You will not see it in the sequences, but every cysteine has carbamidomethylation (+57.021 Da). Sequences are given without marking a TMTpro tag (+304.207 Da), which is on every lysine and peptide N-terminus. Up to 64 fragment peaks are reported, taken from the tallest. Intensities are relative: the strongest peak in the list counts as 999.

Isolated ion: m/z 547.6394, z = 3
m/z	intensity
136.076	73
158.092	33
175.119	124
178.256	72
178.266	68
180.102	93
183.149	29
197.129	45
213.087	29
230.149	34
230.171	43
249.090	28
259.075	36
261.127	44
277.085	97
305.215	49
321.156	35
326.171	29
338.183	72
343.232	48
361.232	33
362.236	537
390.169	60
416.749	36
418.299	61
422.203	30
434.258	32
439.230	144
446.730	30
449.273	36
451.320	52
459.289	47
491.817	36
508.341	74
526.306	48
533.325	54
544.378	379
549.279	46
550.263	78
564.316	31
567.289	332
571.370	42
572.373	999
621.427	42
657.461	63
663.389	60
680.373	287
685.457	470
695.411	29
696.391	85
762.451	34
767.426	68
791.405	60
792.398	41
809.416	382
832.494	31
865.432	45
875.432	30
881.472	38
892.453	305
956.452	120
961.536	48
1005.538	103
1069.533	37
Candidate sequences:
- GPILM(+15.99)ELQTYR (0.99)
Chemical formula: C67[13C]7H122N16[15N]2O21S; Calculated monoisotopic mass: 1639.8928 Da; Explained intensity: 78%; Bonds covered: 10 of 10; From protein: Pyruvate dehydrogenase E1 component subunit alpha, somatic form, mitochondrial (Pdha1, P35486)
Fragment assignments:
136.076	73	immonium Y
158.092	33	y_1-17
175.119	124	y_1
178.256	72	?
178.266	68	?
180.102	93	?
183.149	29	?
197.129	45	?
213.087	29	?
230.149	34	?
230.171	43	?
249.090	28	internal-M(+15.99)E-28
259.075	36	internal-M(+15.99)E-18
261.127	44	internal-LM(+15.99)
277.085	97	internal-M(+15.99)E
305.215	49	whole tag
321.156	35	y_2-17
326.171	29	?
338.183	72	y_2
343.232	48	?
361.232	33	?
362.236	537	b_1
390.169	60	internal-LM(+15.99)E
416.749	36	?
418.299	61	?
422.203	30	y_3-17
434.258	32	?
439.230	144	y_3
446.730	30	?
449.273	36	?
451.320	52	?
459.289	47	b_2
491.817	36	?
508.341	74	?
526.306	48	precursor-64^3+
533.325	54	?
544.378	379	a_3
549.279	46	y_4-18
550.263	78	y_4-17
564.316	31	?
567.289	332	y_4
571.370	42	?
572.373	999	b_3
621.427	42	?
657.461	63	a_4
663.389	60	?
680.373	287	y_5
685.457	470	b_4
695.411	29	?
696.391	85	?
762.451	34	?
767.426	68	?
791.405	60	y_6-18
792.398	41	?
809.416	382	y_6
832.494	31	b_5
865.432	45	?
875.432	30	?
881.472	38	?
892.453	305	y_7-64
956.452	120	y_7
961.536	48	b_6
1005.538	103	y_8-64
1069.533	37	y_8

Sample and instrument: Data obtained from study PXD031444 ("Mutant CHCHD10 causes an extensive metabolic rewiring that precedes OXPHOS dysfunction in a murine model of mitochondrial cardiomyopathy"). The sample under study is from Mus musculus. Sample details: material: heart. Protein cleavage by trypsin. Peptides were fragmented with HCD and the spectra were recorded on Orbitrap Fusion Lumos.